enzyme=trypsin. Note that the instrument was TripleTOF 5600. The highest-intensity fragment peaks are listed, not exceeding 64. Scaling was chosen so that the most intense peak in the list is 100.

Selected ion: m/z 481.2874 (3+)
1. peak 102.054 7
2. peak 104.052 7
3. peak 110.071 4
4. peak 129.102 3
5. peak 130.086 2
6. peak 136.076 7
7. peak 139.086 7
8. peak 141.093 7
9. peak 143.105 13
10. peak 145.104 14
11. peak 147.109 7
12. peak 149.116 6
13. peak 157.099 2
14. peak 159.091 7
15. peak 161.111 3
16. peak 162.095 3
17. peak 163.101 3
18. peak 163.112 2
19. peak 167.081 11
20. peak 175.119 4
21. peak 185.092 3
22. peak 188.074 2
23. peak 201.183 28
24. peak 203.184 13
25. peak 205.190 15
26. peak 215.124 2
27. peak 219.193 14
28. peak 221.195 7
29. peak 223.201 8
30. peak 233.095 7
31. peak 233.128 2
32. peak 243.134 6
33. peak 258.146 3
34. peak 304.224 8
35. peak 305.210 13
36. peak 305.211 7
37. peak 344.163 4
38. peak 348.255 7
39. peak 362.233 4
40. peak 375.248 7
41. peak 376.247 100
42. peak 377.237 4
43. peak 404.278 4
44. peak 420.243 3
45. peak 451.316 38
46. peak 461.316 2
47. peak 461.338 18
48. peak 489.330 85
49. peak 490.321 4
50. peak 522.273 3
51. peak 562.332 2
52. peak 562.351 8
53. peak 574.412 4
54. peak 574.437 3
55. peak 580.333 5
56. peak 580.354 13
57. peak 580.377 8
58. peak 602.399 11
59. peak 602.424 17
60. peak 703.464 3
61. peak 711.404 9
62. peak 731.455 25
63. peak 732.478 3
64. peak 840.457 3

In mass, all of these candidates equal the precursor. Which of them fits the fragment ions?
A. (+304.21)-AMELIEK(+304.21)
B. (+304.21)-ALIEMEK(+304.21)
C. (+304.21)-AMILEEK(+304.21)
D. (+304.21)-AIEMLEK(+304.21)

Pick B, (+304.21)-ALIEMEK(+304.21).

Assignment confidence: very high
Annotated peaks:
mz,ion
102.054,Imm-E
104.052,Imm-M
243.134,internal-IE
305.211,intact tag
348.255,a(1)
376.247,b(1)
451.316,y(1)
461.338,a(2)
489.330,b(2)
562.351,y(2)-H2O
574.412,a(3)
580.354,y(2)
602.424,b(3)
703.464,a(4)
711.404,y(3)
731.455,b(4)
840.457,y(4)